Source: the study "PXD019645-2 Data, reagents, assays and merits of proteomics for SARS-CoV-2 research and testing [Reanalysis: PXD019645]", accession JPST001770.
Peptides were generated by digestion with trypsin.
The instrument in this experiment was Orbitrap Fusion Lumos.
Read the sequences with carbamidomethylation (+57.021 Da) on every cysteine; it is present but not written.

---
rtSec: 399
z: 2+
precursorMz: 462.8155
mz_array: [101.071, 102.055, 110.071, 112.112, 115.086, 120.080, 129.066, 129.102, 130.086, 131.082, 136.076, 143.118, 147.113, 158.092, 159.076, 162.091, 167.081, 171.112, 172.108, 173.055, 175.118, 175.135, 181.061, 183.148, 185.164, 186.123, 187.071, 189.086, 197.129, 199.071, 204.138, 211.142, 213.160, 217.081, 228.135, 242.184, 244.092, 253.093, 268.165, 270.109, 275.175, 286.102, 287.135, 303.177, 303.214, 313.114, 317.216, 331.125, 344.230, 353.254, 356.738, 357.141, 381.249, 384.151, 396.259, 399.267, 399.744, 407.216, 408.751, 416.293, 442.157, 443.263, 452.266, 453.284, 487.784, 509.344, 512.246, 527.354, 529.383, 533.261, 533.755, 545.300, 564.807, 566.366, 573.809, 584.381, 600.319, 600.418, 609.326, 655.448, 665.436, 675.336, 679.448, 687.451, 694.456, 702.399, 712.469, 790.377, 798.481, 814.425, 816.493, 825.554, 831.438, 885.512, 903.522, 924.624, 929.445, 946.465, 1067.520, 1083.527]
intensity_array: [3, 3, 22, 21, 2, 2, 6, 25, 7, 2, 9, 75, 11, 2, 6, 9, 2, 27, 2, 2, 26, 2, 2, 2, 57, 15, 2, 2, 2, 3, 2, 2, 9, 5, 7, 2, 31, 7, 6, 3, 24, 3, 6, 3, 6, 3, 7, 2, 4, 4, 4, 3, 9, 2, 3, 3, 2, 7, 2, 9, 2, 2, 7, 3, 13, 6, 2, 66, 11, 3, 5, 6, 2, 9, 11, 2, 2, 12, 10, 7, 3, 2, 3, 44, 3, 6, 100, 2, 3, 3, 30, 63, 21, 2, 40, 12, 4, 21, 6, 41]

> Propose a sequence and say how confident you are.
VLGKPLGLK - 99%

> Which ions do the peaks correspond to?
y1: 147.113
y3: 317.216
y5: 527.354
y6: 655.448
y7: 712.469
y7^2+: 356.738
y8: 825.554
b2: 213.160
b7: 665.436
y1-18: 129.102
y1-17: 130.086
b4-17: 381.249
a2: 185.164
a3: 242.184
prec: 924.624
internal PLG: 268.165
internal LGKP: 396.259